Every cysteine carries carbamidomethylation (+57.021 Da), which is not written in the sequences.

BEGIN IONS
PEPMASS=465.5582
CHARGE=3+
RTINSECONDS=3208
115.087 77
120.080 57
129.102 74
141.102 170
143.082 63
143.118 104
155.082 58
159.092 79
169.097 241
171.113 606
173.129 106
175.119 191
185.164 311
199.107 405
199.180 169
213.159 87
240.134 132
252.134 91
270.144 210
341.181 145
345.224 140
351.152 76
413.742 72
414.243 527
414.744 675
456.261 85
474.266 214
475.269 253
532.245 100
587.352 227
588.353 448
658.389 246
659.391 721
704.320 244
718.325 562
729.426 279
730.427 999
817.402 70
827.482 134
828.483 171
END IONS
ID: FKDTDPQDFGPK, probability 0.60
Fragment assignments:
704.320  b6
129.102  y1-18
120.080  imm. F
Probable co-eluting peptide: TPAALEAVR, 2+, precursor 464.26. Ions: y1 175.119, b2 199.107, b3 270.144, b4 341.181, y3 345.224, y4 474.266, y5 587.352, y6 658.389, y7 729.426

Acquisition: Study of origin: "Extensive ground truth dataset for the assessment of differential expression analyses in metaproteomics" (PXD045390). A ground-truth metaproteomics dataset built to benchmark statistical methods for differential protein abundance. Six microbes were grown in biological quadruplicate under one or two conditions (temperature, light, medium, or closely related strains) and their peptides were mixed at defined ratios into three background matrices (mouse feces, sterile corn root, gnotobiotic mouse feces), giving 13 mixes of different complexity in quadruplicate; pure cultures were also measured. The proteins were cleaved with trypsin. Instrument: Orbitrap Exploris 480; fragmentation: HCD.